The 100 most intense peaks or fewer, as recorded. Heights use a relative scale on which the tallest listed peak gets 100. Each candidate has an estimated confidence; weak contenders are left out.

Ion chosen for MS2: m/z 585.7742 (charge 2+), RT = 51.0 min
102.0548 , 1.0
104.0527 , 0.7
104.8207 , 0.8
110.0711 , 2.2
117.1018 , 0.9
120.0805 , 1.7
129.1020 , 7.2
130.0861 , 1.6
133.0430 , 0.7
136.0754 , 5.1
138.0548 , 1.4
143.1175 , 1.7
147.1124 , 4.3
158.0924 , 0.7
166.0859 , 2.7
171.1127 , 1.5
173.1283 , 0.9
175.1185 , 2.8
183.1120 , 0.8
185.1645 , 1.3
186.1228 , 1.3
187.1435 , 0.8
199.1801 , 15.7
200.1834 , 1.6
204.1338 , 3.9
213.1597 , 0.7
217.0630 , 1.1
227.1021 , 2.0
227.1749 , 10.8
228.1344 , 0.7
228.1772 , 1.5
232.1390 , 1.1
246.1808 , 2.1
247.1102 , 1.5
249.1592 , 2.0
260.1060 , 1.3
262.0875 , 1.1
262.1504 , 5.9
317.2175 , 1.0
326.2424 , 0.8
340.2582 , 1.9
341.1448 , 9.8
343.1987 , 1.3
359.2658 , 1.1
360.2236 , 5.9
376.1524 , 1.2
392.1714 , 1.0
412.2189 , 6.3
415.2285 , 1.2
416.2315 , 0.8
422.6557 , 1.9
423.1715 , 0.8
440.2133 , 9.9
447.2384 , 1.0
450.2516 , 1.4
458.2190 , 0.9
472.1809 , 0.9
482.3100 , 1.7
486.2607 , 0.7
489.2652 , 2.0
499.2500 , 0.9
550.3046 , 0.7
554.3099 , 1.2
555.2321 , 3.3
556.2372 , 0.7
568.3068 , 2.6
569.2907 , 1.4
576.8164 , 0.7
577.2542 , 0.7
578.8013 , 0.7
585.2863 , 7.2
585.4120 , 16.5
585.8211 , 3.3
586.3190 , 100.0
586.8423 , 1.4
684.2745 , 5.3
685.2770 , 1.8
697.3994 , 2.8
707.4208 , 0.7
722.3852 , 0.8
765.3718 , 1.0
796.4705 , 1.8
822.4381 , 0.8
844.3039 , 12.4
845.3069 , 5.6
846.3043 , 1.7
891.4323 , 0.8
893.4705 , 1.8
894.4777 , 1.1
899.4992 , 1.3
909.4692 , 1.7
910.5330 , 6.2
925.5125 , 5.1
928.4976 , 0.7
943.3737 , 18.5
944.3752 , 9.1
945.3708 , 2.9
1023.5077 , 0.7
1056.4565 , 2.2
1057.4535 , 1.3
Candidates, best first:
* M(ox)NSDYNLIGK	90%
Modifications: oxidation on M1; Calculated monoisotopic mass: 1169.5387 Da; Precursor mass error: -4.1 ppm; Explained intensity: 8%; Bonds covered: 6 of 9; Residues whose order the peaks leave open: D4-L7
Labelled peaks:
147.11  y1
204.13  y2
317.22  y3
822.44  y7
909.47  y8
1023.51  y9
262.09  b2
129.10  y1-H2O
130.09  y1-NH3
186.12  y2-H2O
577.25  p-NH3 2+
104.05  imm(M)
136.08  imm(Y)
Likely interfering peptide: IIVC(cam)EYC(cam)GR/2 at m/z 585.27, with y1 175.12, b2 227.17, y2 232.14, b3 326.24, y3 392.17, y4 555.23, y5 684.27, y6 844.30, y7 943.37, y8 1056.46

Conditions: Protein digestion was performed with trypsin. Acquisition details: instrument Orbitrap Exploris 480, fragmentation HCD.